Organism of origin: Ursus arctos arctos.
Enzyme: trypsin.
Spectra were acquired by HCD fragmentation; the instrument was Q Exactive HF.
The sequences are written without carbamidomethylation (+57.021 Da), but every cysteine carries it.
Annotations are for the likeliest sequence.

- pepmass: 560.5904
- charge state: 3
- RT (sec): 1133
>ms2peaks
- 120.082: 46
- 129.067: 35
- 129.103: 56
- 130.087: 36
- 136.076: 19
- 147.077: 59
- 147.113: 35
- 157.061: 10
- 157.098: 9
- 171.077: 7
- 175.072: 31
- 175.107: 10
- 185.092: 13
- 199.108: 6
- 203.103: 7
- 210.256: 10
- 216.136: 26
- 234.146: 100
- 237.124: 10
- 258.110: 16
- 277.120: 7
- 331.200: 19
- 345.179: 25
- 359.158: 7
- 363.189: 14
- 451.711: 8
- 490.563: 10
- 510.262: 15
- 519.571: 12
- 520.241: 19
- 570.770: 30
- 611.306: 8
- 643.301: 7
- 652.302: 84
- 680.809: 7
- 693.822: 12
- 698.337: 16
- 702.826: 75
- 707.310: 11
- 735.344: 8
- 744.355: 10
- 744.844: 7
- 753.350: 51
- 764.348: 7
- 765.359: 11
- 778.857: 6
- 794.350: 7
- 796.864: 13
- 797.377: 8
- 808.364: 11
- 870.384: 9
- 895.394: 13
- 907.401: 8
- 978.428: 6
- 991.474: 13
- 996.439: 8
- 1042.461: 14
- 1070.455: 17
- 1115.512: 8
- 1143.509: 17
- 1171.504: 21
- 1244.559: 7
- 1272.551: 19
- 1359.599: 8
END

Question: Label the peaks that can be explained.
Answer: 147.113 (y1); 234.146 (y2); 363.189 (y3); 510.262 (y4); 611.306 (y5); 698.337 (y6); 870.384 (y8); 570.770 (y10++); 652.302 (y11++); 702.826 (y12++); 753.350 (y13++); 796.864 (y14++); 175.072 (b2); 129.103 (y1-H2O); 130.087 (y1-NH3); 216.136 (y2-H2O); 345.179 (y3-H2O); 643.301 (y11-H2O++); 693.822 (y12-H2O++); 157.061 (b2-H2O); 258.110 (b3-H2O); 359.158 (b4-H2O); 147.077 (a2); 175.107 (internal-TT-CO); 185.092 (internal-TT-H2O); 203.103 (internal-TT); 277.120 (internal-FE); 120.082 (F immonium); 136.076 (Y immonium)

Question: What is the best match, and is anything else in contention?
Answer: SSTTYNRGDSTFESK (99%)

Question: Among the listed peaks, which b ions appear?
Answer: b2.